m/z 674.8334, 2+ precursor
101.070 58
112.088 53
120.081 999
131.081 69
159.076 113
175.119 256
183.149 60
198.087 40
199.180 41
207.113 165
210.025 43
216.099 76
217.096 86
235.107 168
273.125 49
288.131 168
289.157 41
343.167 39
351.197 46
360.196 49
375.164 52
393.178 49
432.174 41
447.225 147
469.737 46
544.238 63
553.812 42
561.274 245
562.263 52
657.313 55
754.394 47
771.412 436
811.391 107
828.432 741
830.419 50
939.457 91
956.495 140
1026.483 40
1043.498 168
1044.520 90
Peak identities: 101.07 immonium Q; 112.09 immonium R-NH3; 120.08 immonium F; 131.08 a2; 159.08 b2; 175.12 y1; 198.09 int SQ-H2O; 207.11 int SF-CO; 216.10 int SQ; 217.10 int SF-H2O; 235.11 int SF; 288.13 b3-H2O; 289.16 y2; 343.17 y3-NH3; 360.20 y3; 375.16 b4-H2O; 393.18 b4; 447.23 y4; 469.74 y9-H2O 2+; 544.24 y5-NH3; 561.27 y5; 754.39 y7-NH3; 771.41 y7; 811.39 y8-NH3; 828.43 y8; 939.46 y9-NH3; 956.50 y9; 1026.48 y10-NH3; 1043.50 b11-NH3
Likeliest peptide: ASFSQGPINSANR (very strong, 99%)
PTMs: none; Molecular formula: C56H89N19O20; Calculated mass: 1347.6531 Da; Precursor error: -0.7 ppm; Intensity explained: 89%; Bonds covered: 9 of 12; From protein: Acyl-protein thioesterase 1 (Lypla1, P97823); Observed mass: 1347.652 Da

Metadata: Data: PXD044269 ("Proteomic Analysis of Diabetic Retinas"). The sample was sourced from Mus musculus. Sample conditions: strain: C57BL/6J; material: retina; extract: global proteome (no glycan enrichment). Enzyme: trypsin. The peptides were measured on LTQ Orbitrap Velos.